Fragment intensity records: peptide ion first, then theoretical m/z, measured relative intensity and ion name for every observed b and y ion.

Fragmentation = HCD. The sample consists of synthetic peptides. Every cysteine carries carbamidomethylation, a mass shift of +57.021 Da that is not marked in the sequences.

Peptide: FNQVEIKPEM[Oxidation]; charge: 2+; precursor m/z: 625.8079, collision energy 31
166.053 12 y1+
262.119 45 b2+
295.096 3 y2+
390.177 48 b3+
392.149 100 y3+
431.223 1 y7++
489.246 9 b4+
495.252 3 y8++
520.244 48 y4+
552.274 2 y9++
618.288 4 b5+
633.328 31 y5+
731.372 2 b6+
762.370 64 y6+
861.439 41 y7+
989.497 11 y8+
1103.540 2 y9+

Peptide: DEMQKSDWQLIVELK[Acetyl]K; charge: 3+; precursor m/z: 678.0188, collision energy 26
147.113 7 y1+
245.077 32 b2+
317.218 15 y2+
329.710 1 y5++
376.117 6 b3+
386.252 5 y6++
430.302 17 y3+
442.794 2 y7++
504.176 8 b4+
510.708 11 b8++
559.345 35 y4+
574.737 38 b9++
631.280 24 b10++
632.271 5 b5+
658.413 100 y5+
687.822 3 b11++
719.303 1 b6+
764.940 5 y12++
771.497 72 y6+
828.970 3 y13++
834.330 17 b7+
884.582 47 y7+
894.490 13 y14++
1012.640 5 y8+
1020.409 13 b8+
1148.468 25 b9+
1261.552 18 b10+
1374.636 1 b11+

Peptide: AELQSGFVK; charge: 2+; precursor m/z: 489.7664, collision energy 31
147.113 11 y1+
201.087 76 b2+
246.181 13 y2+
450.271 14 y4+
537.303 81 y5+
665.362 51 y6+
778.446 100 y7+
907.488 10 y8+